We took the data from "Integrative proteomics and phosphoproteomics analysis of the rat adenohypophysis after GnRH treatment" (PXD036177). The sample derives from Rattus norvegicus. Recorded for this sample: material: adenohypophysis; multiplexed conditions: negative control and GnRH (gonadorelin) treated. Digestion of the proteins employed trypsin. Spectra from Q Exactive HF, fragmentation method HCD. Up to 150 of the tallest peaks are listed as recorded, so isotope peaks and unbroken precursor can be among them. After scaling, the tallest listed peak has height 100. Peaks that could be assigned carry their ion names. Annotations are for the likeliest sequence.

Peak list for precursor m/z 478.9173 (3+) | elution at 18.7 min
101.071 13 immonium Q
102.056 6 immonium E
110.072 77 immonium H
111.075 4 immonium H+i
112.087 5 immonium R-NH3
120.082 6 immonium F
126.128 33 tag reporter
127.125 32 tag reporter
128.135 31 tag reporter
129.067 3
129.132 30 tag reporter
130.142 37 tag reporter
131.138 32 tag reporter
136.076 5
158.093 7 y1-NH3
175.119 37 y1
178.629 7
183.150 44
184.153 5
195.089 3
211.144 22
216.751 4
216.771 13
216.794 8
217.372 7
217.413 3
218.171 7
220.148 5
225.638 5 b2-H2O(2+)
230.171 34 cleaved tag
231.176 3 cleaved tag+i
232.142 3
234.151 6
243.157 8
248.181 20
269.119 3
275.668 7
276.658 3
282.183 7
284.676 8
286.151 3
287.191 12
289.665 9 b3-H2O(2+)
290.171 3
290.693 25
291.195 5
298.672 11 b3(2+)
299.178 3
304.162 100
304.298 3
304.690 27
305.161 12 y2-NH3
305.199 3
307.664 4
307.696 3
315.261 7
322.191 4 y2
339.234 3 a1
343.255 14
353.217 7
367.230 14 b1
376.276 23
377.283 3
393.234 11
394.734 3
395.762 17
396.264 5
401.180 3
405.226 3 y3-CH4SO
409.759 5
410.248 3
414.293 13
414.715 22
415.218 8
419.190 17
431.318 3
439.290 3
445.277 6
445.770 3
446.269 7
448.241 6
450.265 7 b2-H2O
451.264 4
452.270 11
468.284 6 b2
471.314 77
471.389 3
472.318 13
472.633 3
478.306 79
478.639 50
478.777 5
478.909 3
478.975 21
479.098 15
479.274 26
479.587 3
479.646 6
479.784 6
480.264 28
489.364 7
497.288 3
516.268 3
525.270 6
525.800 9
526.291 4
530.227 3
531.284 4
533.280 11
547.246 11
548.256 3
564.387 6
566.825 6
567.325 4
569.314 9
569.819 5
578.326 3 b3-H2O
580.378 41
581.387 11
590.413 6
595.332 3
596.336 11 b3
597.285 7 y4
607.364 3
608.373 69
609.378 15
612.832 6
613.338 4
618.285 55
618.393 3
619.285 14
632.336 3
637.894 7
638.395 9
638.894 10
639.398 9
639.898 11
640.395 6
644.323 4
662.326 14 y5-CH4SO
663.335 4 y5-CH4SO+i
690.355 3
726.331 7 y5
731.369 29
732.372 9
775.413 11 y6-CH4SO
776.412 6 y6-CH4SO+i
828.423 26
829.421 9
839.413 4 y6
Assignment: (tmt)-HTQLEQM(ox)FR (firm, 99%)
Modifications: a TMT 6/10/11-plex tag on the N-terminus and oxidation on M7
Elemental formula: C59[13C]4H100N17[15N]O18S
Intensity explained: 27%
Backbone bonds with an ion: 7 of 8
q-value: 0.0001
Source protein: Ribosome maturation protein SBDS (Sbds, Q5RK30)
Organism: Rattus norvegicus
Observed mass: 1433.730 Da
Residues the ladder does not order: Q6-M7